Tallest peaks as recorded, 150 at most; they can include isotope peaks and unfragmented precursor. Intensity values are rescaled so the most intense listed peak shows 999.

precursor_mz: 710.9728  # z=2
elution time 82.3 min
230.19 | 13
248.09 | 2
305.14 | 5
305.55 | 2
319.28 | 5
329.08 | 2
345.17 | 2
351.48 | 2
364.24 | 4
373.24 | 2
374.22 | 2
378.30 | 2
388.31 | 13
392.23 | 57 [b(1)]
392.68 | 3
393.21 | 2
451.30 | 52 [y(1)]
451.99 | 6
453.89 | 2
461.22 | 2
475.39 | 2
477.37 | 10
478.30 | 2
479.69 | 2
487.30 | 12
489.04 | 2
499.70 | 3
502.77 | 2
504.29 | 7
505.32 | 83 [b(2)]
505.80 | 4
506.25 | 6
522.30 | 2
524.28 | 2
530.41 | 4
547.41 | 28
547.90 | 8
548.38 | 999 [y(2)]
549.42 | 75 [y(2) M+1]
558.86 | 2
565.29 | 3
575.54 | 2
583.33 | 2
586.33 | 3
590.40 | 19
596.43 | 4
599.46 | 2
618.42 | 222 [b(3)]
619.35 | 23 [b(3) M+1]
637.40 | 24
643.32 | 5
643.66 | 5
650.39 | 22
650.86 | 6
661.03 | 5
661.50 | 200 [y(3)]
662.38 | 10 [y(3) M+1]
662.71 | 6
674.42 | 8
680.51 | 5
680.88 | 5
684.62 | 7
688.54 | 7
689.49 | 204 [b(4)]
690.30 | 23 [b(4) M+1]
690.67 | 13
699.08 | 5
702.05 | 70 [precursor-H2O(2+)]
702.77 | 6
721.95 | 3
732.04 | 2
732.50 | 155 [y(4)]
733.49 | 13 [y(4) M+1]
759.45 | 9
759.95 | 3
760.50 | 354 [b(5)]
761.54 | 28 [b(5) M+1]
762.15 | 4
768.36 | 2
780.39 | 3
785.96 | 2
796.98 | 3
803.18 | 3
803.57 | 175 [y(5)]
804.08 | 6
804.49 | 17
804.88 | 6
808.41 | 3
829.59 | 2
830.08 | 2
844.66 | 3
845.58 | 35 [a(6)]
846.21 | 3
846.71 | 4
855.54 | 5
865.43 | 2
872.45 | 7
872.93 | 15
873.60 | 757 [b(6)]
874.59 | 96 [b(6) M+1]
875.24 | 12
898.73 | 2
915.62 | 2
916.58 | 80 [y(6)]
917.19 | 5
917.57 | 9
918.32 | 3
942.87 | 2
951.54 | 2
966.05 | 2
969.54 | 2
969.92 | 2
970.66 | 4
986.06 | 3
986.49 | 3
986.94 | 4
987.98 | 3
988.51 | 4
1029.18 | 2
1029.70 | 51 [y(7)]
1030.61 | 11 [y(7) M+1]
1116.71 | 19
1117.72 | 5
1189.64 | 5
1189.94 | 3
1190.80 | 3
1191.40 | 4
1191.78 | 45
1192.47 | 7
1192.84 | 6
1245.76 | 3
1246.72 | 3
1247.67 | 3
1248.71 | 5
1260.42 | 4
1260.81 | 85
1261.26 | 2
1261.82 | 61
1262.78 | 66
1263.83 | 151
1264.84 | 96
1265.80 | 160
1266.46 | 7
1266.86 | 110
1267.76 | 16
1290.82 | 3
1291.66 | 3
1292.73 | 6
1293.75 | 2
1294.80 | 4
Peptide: (tmtpro)-SLLAALPK(tmtpro) - 99%
Elemental formula: C54[13C]14H119N11[15N]4O16; Theoretical neutral mass: 1419.9310 Da; Error: +0.0 ppm; Matched intensity: 73%; From protein: Putative ABC transporter ATP-binding protein (KY5_7779, A0A291QMP8); Protein positions: 138-145

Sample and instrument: The biological material was derived from Streptomyces formicae. Sample conditions: material: whole-cell biomass; medium: SFM agar; time: 5 days growth. Protease used: trypsin. Peptides were fragmented with CID and the spectra were recorded on Orbitrap Eclipse. Low-resolution MS/MS; allow 0.5 m/z on fragment masses.